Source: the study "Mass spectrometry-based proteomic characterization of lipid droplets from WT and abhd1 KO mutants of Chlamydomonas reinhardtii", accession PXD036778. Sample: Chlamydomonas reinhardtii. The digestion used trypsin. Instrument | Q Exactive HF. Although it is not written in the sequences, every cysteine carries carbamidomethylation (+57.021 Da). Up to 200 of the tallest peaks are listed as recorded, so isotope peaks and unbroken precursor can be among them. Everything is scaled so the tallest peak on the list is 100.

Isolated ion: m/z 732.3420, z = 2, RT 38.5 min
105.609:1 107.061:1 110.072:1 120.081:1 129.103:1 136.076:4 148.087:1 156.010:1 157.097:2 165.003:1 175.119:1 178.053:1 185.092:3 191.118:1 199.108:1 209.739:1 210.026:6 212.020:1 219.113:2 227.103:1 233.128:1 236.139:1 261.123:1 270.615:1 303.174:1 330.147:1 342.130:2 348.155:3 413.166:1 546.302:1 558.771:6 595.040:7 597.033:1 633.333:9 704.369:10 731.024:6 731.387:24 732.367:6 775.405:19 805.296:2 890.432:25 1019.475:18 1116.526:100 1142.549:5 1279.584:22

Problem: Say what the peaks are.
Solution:
| m/z | ion |
|---|---|
| 136.076 | imm Y |
| 157.097 | a_2+ |
| 175.119 | y_1+ |
| 185.092 | b_2+ |
| 199.108 | internal PE-CO |
| 227.103 | internal PE |
| 233.128 | internal PY-CO |
| 261.123 | internal PY |
| 303.174 | y_3+ |
| 330.147 | b_3-H2O+ |
| 342.130 | internal PED |
| 348.155 | b_3+ |
| 413.166 | internal PEDA |
| 546.302 | y_6+ |
| 558.771 | y_12++ |
| 633.333 | y_7+ |
| 704.369 | y_8+ |
| 775.405 | y_9+ |
| 890.432 | y_10+ |
| 1019.475 | y_11+ |
| 1116.526 | y_12+ |
| 1279.584 | y_13+ |

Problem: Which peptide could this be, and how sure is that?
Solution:
  SPYPEDAASTAAAGR | 99%

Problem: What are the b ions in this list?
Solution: b2 and b3.